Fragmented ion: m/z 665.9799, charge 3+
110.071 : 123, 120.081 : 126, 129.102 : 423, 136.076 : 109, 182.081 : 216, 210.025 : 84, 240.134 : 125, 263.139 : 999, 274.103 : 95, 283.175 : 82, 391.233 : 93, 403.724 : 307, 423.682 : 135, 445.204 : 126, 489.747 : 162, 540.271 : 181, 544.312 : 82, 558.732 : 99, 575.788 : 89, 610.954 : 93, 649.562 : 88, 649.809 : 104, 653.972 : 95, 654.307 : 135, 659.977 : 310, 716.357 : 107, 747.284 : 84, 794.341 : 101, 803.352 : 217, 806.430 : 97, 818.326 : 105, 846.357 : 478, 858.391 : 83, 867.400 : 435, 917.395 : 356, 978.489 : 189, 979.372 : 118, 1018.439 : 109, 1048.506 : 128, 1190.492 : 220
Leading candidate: VSDREGSDATGDGTKEKPF
Match confidence: 90%
PTMs: none
Formula: C82H130N24O34
Calculated monoisotopic mass: 1994.9181 Da
Explained intensity: 64%
Bonds covered: 6 of 18
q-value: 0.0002
Taxon: Homo sapiens
Ions assigned:
110.071 : 123 <unknown>, 120.081 : 126 <imm F>, 129.102 : 423 <unknown>, 136.076 : 109 <unknown>, 182.081 : 216 <unknown>, 210.025 : 84 <unknown>, 240.134 : 125 <unknown>, 263.139 : 999 <y2+>, 274.103 : 95 <int(EGS)>, 283.175 : 82 <unknown>, 391.233 : 93 <y3+>, 403.724 : 307 <y7++>, 423.682 : 135 <b8++>, 445.204 : 126 <unknown>, 489.747 : 162 <y9++>, 540.271 : 181 <y10++>, 544.312 : 82 <unknown>, 558.732 : 99 <unknown>, 575.788 : 89 <y11++>, 610.954 : 93 <unknown>, 649.562 : 88 <unknown>, 649.809 : 104 <unknown>, 653.972 : 95 <unknown>, 654.307 : 135 <unknown>, 659.977 : 310 <prec-H2O+++>, 716.357 : 107 <unknown>, 747.284 : 84 <unknown>, 794.341 : 101 <b16-H2O++>, 803.352 : 217 <b16++>, 806.430 : 97 <unknown>, 818.326 : 105 <unknown>, 846.357 : 478 <b8+>, 858.391 : 83 <b17-H2O++>, 867.400 : 435 <b17++>, 917.395 : 356 <b9+>, 978.489 : 189 <y9+>, 979.372 : 118 <unknown>, 1018.439 : 109 <b10+>, 1048.506 : 128 <unknown>, 1190.492 : 220 <b12+>

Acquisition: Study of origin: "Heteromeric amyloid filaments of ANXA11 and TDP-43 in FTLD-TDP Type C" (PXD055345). The sample analysed here came from Homo sapiens. Sample details: material: prefrontal cortex, sarkosyl-insoluble filament extract; clinical group: FTLD-TDP type C; extract: sarkosyl-insoluble, chymotrypsin digest; fraction: 1. Digestion: chymotrypsin. MS2 spectra: HCD, acquired on Q Exactive Plus.